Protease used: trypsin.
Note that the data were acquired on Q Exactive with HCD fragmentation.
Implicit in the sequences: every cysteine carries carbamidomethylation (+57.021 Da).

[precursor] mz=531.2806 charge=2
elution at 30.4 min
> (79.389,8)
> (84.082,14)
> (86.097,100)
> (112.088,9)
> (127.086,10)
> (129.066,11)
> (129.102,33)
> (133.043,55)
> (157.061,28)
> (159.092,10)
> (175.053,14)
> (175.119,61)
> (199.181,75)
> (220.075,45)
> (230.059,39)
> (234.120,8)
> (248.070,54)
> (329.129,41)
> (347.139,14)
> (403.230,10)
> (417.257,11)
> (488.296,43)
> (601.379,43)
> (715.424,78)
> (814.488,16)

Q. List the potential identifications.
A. CSVNLANKR (firm, 99%)

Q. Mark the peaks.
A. 175.12 is y1 +R; 417.26 is y3 +NK; 488.30 is y4 +A; 601.38 is y5 +L; 715.42 is y6 +N; 814.49 is y7 +V; 248.07 is b2 +CS; 347.14 is b3 +V; 230.06 is b2-H2O; 329.13 is b3-H2O; 133.04 is a1; 220.08 is a2; 84.08 is imm(K-NH3); 86.10 is imm(L/I); 112.09 is imm(R-NH3)

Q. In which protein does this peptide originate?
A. Isoform 1 of Four and a half LIM domains protein 1 (FHL1, Q13642-1), residues 255 to 263 (not unique: other genes encoding it, 2).